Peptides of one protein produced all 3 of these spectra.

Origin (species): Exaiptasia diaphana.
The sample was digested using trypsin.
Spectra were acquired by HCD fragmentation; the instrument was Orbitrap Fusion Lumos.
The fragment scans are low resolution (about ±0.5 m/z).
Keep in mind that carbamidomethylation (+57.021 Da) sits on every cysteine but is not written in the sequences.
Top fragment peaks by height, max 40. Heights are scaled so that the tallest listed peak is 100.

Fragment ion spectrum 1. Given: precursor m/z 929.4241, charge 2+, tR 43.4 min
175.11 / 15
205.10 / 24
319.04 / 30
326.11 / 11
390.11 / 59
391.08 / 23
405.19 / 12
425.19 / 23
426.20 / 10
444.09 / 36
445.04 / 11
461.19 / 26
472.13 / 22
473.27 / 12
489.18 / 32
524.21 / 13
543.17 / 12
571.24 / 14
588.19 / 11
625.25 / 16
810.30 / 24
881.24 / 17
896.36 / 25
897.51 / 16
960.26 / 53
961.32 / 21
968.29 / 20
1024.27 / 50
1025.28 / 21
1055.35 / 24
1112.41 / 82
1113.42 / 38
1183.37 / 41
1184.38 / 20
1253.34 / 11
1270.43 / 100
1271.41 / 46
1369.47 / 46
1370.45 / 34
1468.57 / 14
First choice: M[Oxidation]GNAVVSAGSSAGQSFSER, probability 99%
Fragment ions:
175.11 y1
625.25 y5
810.30 y7
881.24 y8
968.29 y9
1055.35 y10
1112.41 y11
1183.37 y12
1270.43 y13
1369.47 y14
1468.57 y15
205.10 b2
319.04 b3
390.11 b4
489.18 b5
588.19 b6
1253.34 y13-NH3
472.13 b5-NH3
571.24 b6-NH3
960.26 b11-NH3
461.19 a5
961.32 b11-NH3+i
1113.42 y11+i
1184.38 y12+i
1271.41 y13+i
1370.45 y14+i

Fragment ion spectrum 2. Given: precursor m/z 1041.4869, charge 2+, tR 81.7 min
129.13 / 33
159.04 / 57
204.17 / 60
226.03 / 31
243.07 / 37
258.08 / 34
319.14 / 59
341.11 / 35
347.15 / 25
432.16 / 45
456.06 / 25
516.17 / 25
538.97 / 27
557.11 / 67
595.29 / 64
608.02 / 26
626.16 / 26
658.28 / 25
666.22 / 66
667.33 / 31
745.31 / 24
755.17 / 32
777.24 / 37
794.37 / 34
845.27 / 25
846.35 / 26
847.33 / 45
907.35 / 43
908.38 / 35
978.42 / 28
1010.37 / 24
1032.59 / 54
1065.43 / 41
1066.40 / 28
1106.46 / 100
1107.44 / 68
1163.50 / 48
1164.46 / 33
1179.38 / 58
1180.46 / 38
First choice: QNDDTSEINSALQAYIDGK, probability 99%
Fragment ions:
204.17 y2
319.14 y3
432.16 y4
595.29 y5
666.22 y6
794.37 y7
907.35 y8
978.42 y9
1065.43 y10
1179.38 y11
755.17 y14²⁺
243.07 b2
129.13 y1-H2O
226.03 b2-NH3
341.11 b3-NH3
456.06 b4-NH3
557.11 b5-NH3
1032.59 precursor-H2O²⁺
667.33 y6+i
1066.40 y10+i
1180.46 y11+i

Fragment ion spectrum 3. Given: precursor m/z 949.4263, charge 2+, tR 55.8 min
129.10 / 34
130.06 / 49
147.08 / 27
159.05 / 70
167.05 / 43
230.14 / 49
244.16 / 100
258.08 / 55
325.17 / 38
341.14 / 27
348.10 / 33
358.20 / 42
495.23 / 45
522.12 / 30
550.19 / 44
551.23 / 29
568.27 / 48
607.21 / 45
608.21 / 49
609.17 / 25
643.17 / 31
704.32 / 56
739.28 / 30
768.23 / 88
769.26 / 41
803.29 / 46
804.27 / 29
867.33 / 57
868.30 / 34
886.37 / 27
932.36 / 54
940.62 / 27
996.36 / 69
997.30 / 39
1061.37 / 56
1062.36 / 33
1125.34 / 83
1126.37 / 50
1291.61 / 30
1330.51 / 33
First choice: WASSNNLEEVCLM[Oxidation]NSK, probability 99%
Fragment ions:
147.08 y1
348.10 y3
495.23 y4
608.21 y5
768.23 y6
867.33 y7
996.36 y8
1125.34 y9
258.08 b2
129.10 y1-H2O
643.17 b6-NH3
230.14 a2
940.62 precursor-H2O²⁺
609.17 y5+i
769.26 y6+i
868.30 y7+i
997.30 y8+i
1126.37 y9+i

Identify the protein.
Uncharacterized protein (A0A913XD70).

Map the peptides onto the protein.
MGNAVVSAGSSAGQSFSER (279-297), QNDDTSEINSALQAYIDGK (430-448), WASSNNLEEVCLMNSK (545-560).

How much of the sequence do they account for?
The protein has 660 residues and they cover 54 of them (8%).